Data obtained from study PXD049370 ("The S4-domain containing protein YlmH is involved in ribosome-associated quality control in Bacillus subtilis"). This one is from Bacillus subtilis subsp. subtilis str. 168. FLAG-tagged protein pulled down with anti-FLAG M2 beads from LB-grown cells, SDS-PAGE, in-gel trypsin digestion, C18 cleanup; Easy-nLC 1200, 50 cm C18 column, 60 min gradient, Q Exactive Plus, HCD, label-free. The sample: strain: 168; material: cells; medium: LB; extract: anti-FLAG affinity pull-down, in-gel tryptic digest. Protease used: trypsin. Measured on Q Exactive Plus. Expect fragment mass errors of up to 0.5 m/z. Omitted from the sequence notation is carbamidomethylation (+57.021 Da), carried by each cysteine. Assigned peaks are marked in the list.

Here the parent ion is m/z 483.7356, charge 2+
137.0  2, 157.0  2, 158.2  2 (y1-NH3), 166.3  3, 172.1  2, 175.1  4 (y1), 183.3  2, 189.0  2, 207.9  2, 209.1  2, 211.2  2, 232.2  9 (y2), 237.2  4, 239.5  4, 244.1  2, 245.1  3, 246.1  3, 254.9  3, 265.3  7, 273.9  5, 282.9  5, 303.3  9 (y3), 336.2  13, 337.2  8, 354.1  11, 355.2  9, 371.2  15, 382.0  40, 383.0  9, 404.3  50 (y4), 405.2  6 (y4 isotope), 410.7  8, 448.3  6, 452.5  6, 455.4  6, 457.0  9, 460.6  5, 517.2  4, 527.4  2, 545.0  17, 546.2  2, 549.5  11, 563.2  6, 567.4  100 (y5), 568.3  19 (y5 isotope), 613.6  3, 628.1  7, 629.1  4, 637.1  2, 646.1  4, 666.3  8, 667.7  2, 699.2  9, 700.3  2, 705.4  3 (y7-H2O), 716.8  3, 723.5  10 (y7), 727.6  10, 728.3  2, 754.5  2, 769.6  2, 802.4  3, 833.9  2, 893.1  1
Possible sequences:
1. ENGVYTAGR (near certain, 99%)
Molecular formula: C40H63N13O15 | Calculated mass: 965.4567 Da | Mass error: -0.0 ppm | Share of listed intensity explained: 40% | Backbone bonds with an ion: 6 of 8 | Measured neutral mass: 965.457 Da | Stretches of unproven order: E1-N2, G3-V4